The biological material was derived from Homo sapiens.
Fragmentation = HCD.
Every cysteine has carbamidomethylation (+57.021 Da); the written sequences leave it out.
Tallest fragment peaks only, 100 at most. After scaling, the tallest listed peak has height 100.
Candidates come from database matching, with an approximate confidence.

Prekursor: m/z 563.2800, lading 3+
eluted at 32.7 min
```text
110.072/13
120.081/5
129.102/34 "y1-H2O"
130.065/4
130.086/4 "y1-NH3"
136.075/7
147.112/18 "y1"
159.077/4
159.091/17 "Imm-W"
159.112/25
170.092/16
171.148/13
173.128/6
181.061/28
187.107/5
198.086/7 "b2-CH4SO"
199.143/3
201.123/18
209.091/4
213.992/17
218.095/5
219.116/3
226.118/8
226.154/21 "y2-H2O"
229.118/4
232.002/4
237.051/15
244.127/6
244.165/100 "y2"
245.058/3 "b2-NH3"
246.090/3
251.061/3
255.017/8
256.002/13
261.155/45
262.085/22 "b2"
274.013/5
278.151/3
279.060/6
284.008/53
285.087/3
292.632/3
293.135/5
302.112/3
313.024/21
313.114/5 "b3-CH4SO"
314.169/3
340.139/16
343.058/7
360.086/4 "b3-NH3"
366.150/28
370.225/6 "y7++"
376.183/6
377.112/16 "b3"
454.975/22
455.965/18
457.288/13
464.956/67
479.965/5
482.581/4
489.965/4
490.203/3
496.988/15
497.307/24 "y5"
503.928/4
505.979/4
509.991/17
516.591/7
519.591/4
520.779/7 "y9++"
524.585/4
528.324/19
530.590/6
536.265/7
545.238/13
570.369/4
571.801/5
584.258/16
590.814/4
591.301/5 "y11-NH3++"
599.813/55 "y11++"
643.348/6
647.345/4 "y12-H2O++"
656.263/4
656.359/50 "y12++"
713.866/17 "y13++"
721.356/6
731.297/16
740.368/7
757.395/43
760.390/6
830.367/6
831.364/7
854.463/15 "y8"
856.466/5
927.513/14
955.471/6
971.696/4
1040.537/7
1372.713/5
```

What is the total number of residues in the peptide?
Peptide length = 15 residues.

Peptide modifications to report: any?
Yes, oxidation on M2.

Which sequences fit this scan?
NM[Oxidation]DIGTWDNKGPVPK
Probability: 90%
Alternative assignments: none

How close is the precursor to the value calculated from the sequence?
Calculated m/z: 563.2751; error: +8.6 ppm.

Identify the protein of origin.
YTH domain-containing family protein 1 (YTHDF1, Q9BYJ9), residues 268 to 282.

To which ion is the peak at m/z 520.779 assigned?
m/z 520.779, ion y9++, the last 9 residues (WDNKGPVPK), charge 2+.